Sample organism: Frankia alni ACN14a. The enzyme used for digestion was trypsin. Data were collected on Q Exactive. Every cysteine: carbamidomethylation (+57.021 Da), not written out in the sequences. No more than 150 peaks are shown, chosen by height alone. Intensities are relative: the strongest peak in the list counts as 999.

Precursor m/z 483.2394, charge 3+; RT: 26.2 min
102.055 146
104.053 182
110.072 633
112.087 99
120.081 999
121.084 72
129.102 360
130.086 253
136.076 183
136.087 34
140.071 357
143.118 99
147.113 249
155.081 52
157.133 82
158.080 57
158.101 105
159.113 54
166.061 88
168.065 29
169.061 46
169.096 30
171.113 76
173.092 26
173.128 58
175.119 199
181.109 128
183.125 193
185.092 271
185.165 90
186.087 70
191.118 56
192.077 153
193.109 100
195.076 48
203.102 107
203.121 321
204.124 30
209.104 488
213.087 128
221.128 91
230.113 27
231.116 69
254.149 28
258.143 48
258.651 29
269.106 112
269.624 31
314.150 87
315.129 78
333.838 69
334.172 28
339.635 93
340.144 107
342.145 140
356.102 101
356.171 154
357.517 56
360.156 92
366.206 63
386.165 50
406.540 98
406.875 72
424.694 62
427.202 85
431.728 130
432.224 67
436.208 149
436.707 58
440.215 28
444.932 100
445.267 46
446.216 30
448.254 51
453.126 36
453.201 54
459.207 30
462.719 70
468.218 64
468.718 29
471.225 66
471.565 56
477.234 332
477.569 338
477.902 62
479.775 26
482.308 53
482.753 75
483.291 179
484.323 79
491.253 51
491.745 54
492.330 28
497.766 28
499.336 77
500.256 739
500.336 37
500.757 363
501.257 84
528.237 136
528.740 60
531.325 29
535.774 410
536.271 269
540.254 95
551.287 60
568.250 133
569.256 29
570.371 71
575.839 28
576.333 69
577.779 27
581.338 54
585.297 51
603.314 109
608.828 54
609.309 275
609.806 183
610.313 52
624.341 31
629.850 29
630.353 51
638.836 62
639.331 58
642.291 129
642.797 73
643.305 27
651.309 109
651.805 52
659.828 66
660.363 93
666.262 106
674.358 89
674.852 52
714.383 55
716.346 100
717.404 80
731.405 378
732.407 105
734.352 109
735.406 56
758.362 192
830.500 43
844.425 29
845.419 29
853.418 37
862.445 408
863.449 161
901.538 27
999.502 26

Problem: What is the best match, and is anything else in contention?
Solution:
  ETFAHMAERVEK (secure)

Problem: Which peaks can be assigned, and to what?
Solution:
m/z 102.055: a1
m/z 104.053: imm M
m/z 110.072: imm H
m/z 112.087: imm R-NH3
m/z 120.081: imm F
m/z 121.084: imm F M+1
m/z 129.102: y1-H2O
m/z 130.086: y1-NH3
m/z 147.113: y1
m/z 181.109: AH-CO internal
m/z 203.102: a2
m/z 209.104: AH internal
m/z 213.087: b2-H2O
m/z 258.143: y2-H2O
m/z 269.106: HM internal
m/z 340.144: AHM internal
m/z 356.171: FAH internal
m/z 357.517: y9 3+
m/z 360.156: b3-H2O
m/z 366.206: y6 2+
m/z 406.540: y10 3+
m/z 406.875: y10 3+ M+1
m/z 431.728: y7 2+
m/z 477.234: precursor-H2O 3+
m/z 477.569: precursor-H2O 3+ M+1
m/z 477.902: precursor-H2O 3+ M+2
m/z 491.253: y8-H2O 2+
m/z 491.745: y8-NH3 2+
m/z 500.256: y8 2+
m/z 500.757: y8 2+ M+1
m/z 501.257: y8 2+ M+2
m/z 528.237: b9-H2O 2+
m/z 528.740: b9-H2O 2+ M+1
m/z 531.325: y4
m/z 535.774: y9 2+
m/z 536.271: y9 2+ M+1
m/z 568.250: b5-H2O
m/z 569.256: b5-H2O M+1
m/z 577.779: b10-H2O 2+
m/z 609.309: y10 2+
m/z 609.806: y10 2+ M+1
m/z 610.313: y10 2+ M+2
m/z 642.291: b11-H2O 2+
m/z 642.797: b11-H2O 2+ M+1
m/z 659.828: y11 2+
m/z 660.363: y5
m/z 714.383: y6-NH3
m/z 731.405: y6
m/z 732.407: y6 M+1
m/z 862.445: y7
m/z 863.449: y7 M+1
m/z 999.502: y8